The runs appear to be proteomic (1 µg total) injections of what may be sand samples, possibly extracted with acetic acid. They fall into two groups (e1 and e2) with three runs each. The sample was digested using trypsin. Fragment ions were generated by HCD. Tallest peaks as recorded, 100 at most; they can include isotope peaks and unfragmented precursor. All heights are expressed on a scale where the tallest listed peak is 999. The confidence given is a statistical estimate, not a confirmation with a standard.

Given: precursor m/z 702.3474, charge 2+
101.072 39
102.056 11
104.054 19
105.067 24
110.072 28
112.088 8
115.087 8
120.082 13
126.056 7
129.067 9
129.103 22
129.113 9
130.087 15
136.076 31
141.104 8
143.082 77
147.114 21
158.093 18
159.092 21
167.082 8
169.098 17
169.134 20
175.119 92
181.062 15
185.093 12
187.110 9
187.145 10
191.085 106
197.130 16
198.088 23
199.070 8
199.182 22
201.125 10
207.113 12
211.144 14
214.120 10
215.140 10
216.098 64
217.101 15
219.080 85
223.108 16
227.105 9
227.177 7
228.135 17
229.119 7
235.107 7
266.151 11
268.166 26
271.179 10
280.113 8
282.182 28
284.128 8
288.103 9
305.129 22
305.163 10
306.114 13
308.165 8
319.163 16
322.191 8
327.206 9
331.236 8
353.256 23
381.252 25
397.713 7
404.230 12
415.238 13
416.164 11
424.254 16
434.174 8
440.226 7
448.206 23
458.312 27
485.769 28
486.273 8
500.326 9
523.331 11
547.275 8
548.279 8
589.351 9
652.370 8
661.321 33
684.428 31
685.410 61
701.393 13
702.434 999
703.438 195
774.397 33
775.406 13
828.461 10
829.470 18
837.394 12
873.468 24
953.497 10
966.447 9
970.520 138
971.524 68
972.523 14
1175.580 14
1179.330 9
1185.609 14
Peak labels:
147.114	y1
319.163	y3
448.206	y4
547.275	y5
661.321	y6
774.397	y7
873.468	y8
970.520	y9
485.769	y9(2+)
1185.609	y11
219.080	b2
306.114	b3
434.174	b4
129.103	y1-H2O
130.087	y1-NH3
953.497	y9-NH3
288.103	b3-H2O
416.164	b4-H2O
191.085	a2
327.206	VLN internal
424.254	PVLN internal
523.331	PVLNV internal
652.370	PVLNVE internal
101.072	imm Q
102.056	imm E
104.054	imm M
486.273	y9(2+) iso1
775.406	y7 iso1
971.524	y9 iso1
972.523	y9 iso2
What it could be:
* SMSQPVLNVEGDK (99%)
Mods: none
Elemental formula: C58H98N16O22S
Error: +2.9 ppm
Share of listed intensity explained: 26%
Precursor neutral mass: 1402.680 Da